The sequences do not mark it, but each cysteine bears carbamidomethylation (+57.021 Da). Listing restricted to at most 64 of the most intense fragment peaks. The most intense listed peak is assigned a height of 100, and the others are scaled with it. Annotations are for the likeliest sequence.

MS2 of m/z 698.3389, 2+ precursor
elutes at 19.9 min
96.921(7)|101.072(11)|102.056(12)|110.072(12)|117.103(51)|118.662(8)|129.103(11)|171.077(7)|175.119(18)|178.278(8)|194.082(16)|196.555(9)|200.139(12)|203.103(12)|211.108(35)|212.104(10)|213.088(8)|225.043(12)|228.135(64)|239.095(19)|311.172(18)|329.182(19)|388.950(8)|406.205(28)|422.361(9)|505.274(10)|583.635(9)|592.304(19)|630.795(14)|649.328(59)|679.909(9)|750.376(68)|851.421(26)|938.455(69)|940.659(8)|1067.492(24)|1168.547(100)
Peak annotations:
immonium Q 101.072
immonium E 102.056
y1 175.119
a2 200.139
internal TT 203.103
b2-NH3 211.108
b2 228.135
b3-H2O 311.172
b3 329.182
y4 406.205
y5 505.274
y6 592.304
y7 649.328
y8 750.376
y9 851.421
y10 938.455
y11 1067.492
y12 1168.547
Peptide call: VQTESTTGSVGSSR
Est. probability: 0.99
Other contenders: -
Modified residues: none
Matched intensity: 72%
Bond coverage: 10 of 13
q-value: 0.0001
Protein match: Protein pelota homolog (PELO, A0A671YL14)
Location: 47-60
Taxon: Sparus aurata
Measured neutral mass: 1394.663 Da
Residues whose order the peaks leave open: V1-Q2, G11-S13

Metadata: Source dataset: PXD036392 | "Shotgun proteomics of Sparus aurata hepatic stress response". The sample was taken from Sparus aurata. Cleavage enzyme: trypsin. Source instrument: Q Exactive.